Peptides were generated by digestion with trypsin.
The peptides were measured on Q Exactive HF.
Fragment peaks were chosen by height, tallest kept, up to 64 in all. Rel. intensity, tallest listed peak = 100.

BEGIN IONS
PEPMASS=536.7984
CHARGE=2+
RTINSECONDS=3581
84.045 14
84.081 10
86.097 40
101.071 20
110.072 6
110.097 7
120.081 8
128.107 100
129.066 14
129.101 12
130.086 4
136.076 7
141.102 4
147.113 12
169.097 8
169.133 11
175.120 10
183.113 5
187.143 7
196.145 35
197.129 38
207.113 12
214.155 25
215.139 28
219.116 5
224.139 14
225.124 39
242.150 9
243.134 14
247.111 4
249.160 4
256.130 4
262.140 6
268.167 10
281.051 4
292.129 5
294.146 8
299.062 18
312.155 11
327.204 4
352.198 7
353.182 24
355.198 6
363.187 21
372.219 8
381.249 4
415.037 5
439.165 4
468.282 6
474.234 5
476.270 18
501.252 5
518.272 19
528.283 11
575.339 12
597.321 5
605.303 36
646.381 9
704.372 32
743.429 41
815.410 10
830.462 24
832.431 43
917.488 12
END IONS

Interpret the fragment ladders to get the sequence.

The neutral mass calculated from the precursor m/z 536.7984 and charge 2+ is 1071.582 Da.

With water plus a proton (19.018) as the starting point, the y ladder from the C-terminus reads:
y1 147.113: +128.095 = K
y2 262.140: +115.027 = D
y3 363.187: +101.047 = T
y4 476.270: +113.083 = L/I
y5 575.339: +99.069 = V
y6 646.381: +71.042 = A
y7 743.429: +97.048 = P
y8 830.462: +87.033 = S
y9 917.488: +87.026 = S
From the last y ion up to MH+: 155.10 = L/I with the terminal +42.01

b series from the N-terminal end, starting value H+ (1.007):
b2 243.134: +242.127 = possibly E + L/I, or K + N
b(n) 597.321: +354.187 = residues left unassigned

Matched to [+42.0106]-LSSPAVITDK, 1071.581 Da calc. Caveat: nothing in these steps tells L from I.

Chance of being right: 0.85
Fragment ions:
K-NH3 immonium 84.081
L/I immonium 86.097
a1 128.107
y1-H2O 129.101
y1-NH3 130.086
int PA-CO 141.102
y1 147.113
int PA 169.097
a2 215.139
b2-H2O 225.124
b2 243.134
int SPA 256.130
y2 262.140
int PAV 268.167
b3-H2O 312.155
int SPAV 355.198
y3 363.187
y7++ 372.219
int PAVI 381.249
y4 476.270
p-NH3++ 528.283
y5 575.339
b6 597.321
y6 646.381
y7 743.429
y8 830.462
y9 917.488